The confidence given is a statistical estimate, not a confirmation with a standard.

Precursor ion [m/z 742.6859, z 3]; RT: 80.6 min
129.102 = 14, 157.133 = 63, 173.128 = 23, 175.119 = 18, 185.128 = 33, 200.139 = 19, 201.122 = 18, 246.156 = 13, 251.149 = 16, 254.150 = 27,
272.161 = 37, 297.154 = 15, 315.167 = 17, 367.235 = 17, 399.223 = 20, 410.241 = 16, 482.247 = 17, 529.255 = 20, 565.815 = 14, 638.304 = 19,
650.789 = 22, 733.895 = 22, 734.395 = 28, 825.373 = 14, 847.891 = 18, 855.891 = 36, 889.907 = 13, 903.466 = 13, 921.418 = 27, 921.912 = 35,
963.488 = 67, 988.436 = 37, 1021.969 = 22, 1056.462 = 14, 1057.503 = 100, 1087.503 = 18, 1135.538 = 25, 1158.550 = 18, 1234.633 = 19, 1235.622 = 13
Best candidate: AISLMGGGTGM[Oxidation]VGDPSFKEEAR
Match confidence: 0.80
Could also be: AISLM[Oxidation]GGGTGMVGDPSFKEEAR, 0.10
Localization is not certain.
Observed mass: 2225.036 Da
Labelled peaks, taking the likeliest candidate: y1 at 175.119, y2 at 246.156, y8 at 963.488, y8^2 at 482.247, y10 at 1135.538, y17^2 at 855.891, y18^2 at 921.418, b2 at 185.128, b3 at 272.161, b3-H2O at 254.150, b4-H2O at 367.235, a2 at 157.133, y18^2 13C at 921.912
Apparently also in the isolation window: VDLAVYNAYNDTK (2+), giving b4 at 399.223, y7 at 825.373, y8 at 988.436, y9 at 1087.503, y10 at 1158.550

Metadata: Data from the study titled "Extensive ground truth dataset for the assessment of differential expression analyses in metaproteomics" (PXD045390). Peptides were generated by digestion with trypsin. MS2 spectra: HCD, acquired on Orbitrap Exploris 480.